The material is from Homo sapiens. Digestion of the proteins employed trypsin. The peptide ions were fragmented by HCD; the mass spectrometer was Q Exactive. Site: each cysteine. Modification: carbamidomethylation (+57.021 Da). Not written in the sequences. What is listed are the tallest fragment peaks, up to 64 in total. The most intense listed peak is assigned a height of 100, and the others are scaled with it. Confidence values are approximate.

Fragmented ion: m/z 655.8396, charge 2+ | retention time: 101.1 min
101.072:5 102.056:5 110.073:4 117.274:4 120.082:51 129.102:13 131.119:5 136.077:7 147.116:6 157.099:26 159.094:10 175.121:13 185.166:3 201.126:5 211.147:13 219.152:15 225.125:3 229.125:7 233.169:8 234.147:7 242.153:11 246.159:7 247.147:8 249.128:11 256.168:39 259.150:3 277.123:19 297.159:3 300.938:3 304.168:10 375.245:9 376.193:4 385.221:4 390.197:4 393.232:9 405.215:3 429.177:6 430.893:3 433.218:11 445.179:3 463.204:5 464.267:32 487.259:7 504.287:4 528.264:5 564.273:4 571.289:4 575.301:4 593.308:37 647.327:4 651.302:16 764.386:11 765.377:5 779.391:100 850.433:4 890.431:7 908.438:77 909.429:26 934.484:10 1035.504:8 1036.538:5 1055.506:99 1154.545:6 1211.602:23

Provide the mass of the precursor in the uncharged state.
Neutral mass: 1309.665 Da; formula: (m/z − 1.00728) × 2.

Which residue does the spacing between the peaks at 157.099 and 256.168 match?
The two peaks differ by 99.069; this matches valine (V), residue mass 99.068.

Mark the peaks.
102.06 [imm. E]; 120.08 [imm. F]; 129.10 [a(2)]; 157.10 [b(2)]; 159.09 [imm. W]; 175.12 [y(1)]; 219.15 [internal-VF-CO]; 246.16 [y(2)]; 247.15 [internal-VF]; 249.13 [internal-FE-CO]; 256.17 [b(3)]; 277.12 [internal-FE]; 297.16 [y(5)^2]; 304.17 [internal-GVF]; 376.19 [internal-VFE]; 385.22 [b(4)-H2O]; 390.20 [y(6)^2]; 393.23 [y(3)]; 445.18 [internal-EWE]; 463.20 [internal-FEW]; 464.27 [y(4)]; 528.26 [y(8)^2]; 575.30 [y(5)-H2O]; 593.31 [y(5)]; 647.33 [parent-NH3^2]; 779.39 [y(6)]; 890.43 [y(7)-H2O]; 908.44 [y(7)]; 1055.51 [y(8)]; 1211.60 [y(10)]

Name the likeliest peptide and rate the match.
{"VGVFEWEAFAR": "99%"}

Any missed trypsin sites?
No, none.

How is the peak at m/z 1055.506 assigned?
The peak at m/z 1055.506 is assigned to y(8), which represents the last 8 residues (FEWEAFAR), charge 1+.